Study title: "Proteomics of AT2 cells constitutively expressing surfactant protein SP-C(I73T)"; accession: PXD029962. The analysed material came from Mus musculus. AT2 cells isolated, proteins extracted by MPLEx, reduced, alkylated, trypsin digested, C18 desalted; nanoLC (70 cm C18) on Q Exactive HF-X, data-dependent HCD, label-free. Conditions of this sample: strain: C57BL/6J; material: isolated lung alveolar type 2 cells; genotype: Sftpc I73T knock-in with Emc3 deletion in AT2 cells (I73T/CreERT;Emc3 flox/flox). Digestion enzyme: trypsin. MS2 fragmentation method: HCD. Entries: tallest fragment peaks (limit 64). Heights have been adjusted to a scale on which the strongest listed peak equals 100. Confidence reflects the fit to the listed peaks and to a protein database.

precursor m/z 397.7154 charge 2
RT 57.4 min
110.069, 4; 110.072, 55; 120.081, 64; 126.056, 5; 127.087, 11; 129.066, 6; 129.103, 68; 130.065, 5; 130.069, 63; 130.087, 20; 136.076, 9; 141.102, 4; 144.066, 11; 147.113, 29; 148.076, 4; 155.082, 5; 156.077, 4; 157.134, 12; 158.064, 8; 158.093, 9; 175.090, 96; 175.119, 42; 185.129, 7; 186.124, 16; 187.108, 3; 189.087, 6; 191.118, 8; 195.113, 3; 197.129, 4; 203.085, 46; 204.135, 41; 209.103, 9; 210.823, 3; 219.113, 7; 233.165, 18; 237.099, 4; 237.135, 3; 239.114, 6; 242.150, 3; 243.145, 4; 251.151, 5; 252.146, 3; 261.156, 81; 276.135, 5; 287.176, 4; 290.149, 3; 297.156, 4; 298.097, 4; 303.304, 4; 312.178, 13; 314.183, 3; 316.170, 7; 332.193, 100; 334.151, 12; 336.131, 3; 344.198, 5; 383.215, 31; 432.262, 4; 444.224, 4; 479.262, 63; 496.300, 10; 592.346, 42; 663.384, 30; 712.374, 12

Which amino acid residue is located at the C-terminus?
Lysine (K)

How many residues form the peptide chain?
Residue count: 8.

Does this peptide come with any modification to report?
The answer is no.

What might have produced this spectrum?
MALFAGGK
Est. probability: 99%
Other contenders: nothing close

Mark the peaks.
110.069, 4 unknown; 110.072, 55 unknown; 120.081, 64 immonium F; 126.056, 5 unknown; 127.087, 11 unknown; 129.066, 6 int(AG); 129.103, 68 y1-H2O; 130.065, 5 unknown; 130.069, 63 unknown; 130.087, 20 y1-NH3; 136.076, 9 unknown; 141.102, 4 unknown; 144.066, 11 unknown; 147.113, 29 y1; 148.076, 4 unknown; 155.082, 5 unknown; 156.077, 4 unknown; 157.134, 12 int(AL-CO); 158.064, 8 unknown; 158.093, 9 unknown; 175.090, 96 a2; 175.119, 42 unknown; 185.129, 7 int(AL); 186.124, 16 y2-H2O; 187.108, 3 y2-NH3; 189.087, 6 unknown; 191.118, 8 int(FA-CO); 195.113, 3 unknown; 197.129, 4 unknown; 203.085, 46 b2; 204.135, 41 y2; 209.103, 9 unknown; 210.823, 3 unknown; 219.113, 7 int(FA); 233.165, 18 unknown; 237.099, 4 unknown; 237.135, 3 unknown; 239.114, 6 unknown; 242.150, 3 unknown; 243.145, 4 y3-H2O; 251.151, 5 unknown; 252.146, 3 unknown; 261.156, 81 y3; 276.135, 5 int(FAG); 287.176, 4 unknown; 290.149, 3 unknown; 297.156, 4 unknown; 298.097, 4 unknown; 303.304, 4 unknown; 312.178, 13 unknown; 314.183, 3 y4-H2O; 316.170, 7 b3; 332.193, 100 y4; 334.151, 12 unknown; 336.131, 3 unknown; 344.198, 5 unknown; 383.215, 31 unknown; 432.262, 4 unknown; 444.224, 4 unknown; 479.262, 63 y5; 496.300, 10 unknown; 592.346, 42 y6; 663.384, 30 y7; 712.374, 12 unknown

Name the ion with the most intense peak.
For m/z 332.193, the assignment is y4: the last 4 residues (AGGK), charge 1+.

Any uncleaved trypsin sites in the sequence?
Zero.

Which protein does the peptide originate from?
Transmembrane emp24 domain-containing protein 4 (Tmed4, Q8R1V4), residues 121 to 128.